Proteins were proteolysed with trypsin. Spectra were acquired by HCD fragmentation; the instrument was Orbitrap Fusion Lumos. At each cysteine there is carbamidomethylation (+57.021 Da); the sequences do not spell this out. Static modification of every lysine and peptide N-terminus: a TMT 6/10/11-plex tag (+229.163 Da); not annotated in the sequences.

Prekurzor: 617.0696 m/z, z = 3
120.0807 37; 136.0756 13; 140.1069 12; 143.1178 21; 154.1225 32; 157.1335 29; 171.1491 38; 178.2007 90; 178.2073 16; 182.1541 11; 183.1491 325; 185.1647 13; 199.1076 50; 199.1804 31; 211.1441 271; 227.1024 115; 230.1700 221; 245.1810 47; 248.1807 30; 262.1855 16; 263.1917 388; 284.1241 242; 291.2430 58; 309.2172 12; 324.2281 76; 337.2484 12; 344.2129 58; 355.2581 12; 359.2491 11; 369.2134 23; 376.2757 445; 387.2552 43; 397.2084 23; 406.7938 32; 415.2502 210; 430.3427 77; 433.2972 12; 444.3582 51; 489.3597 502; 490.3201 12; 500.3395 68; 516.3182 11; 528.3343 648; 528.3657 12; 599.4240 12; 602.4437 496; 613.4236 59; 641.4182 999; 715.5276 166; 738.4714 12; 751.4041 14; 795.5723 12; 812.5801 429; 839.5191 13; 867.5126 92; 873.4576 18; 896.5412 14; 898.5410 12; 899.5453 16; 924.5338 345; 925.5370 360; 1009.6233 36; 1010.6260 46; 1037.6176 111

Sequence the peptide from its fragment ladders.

Precursor: m/z 617.0696; charge: 3+; neutral mass: 1848.187 Da.

In the y series, reading runs from the C-terminus and begins at water plus a proton (19.018):
y1 376.2757: +357.2579 = K(+229.16)
y2 489.3597: +113.0840 = L/I
y3 602.4437: +113.0840 = L/I
y4 715.5276: +113.0839 = L/I
y5 812.5801: +97.0525 = P
Between the last y ion and the whole peptide (MH+): 1036.61 = residues left unassigned

b ions in order from the N-terminus, measured from a proton (1.007):
b1 344.2129: +343.2056 = N with the terminal +229.16
b2 415.2502: +71.0373 = A
b3 528.3343: +113.0841 = L/I
b4 641.4182: +113.0839 = L/I
b5 738.4714: +97.0532 = P
b6 867.5126: +129.0412 = E
b7 924.5338: +57.0212 = G
b8 1037.6176: +113.0838 = L/I

Answer: the peptide is NALLPEGIPLLLK, with calculated mass 1848.185 Da. The ladders do not distinguish L from I.

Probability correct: 99%
Labelled peaks:
641.4182 b4
528.3343 b3
489.3597 y2
602.4437 y3
376.2757 y1
812.5801 y5
925.5370 b7 13C
924.5338 b7
183.1491 int LP-CO
211.1441 int LP
284.1241 int PEG
230.1700 whole tag
415.2502 b2
715.5276 y4
227.1024 int PE
1037.6176 b8
867.5126 b6
324.2281 int LLP
500.3395 a3
613.4236 a4
344.2129 b1
199.1076 int PE-CO
245.1810 y2++
387.2552 a2
1009.6233 a8
406.7938 y5++
397.2084 int LPEG
896.5412 a7
839.5191 a6
738.4714 b5
359.2491 y1-NH3